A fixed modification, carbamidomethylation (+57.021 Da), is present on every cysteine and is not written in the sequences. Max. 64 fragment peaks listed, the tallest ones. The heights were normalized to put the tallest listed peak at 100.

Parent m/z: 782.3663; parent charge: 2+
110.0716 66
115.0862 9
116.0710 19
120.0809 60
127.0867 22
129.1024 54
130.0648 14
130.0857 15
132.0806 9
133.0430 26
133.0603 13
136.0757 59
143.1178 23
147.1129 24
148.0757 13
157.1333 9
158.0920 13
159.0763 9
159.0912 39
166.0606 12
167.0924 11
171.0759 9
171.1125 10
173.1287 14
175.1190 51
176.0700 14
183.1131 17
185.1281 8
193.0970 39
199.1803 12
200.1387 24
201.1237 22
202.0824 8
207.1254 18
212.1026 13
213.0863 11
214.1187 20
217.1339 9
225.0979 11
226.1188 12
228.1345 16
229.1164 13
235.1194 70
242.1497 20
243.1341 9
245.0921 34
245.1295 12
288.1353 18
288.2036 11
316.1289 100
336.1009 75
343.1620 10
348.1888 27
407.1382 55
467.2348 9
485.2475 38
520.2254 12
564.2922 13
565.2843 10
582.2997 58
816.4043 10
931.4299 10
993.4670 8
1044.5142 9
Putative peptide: [Formyl]-FCALIDYAPHSNK (90%)
Modifications: formylation on the N-terminus | Calculated monoisotopic mass: 1562.7188 Da | Mass error: -0.5 ppm | Share of listed intensity explained: 43% | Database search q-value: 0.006 | Residues whose order the peaks leave open: Y7-A8, S11-N12
Peak identities: imm(H) at 110.0716, imm(F) at 120.0809, y1-H2O at 129.1024, y1-NH3 at 130.0857, imm(C(cam)) at 133.0430, imm(Y) at 136.0757, y1 at 147.1129, a1 at 148.0757, b1 at 176.0700, b2 at 336.1009, y3 at 348.1888, b3 at 407.1382, y4-H2O at 467.2348, y4 at 485.2475, b4 at 520.2254, y5-H2O at 564.2922, y5 at 582.2997, y7 at 816.4043, y8 at 931.4299, y9 at 1044.5142

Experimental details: Enzymatic digestion was performed using trypsin. MS2 fragmentation method: HCD.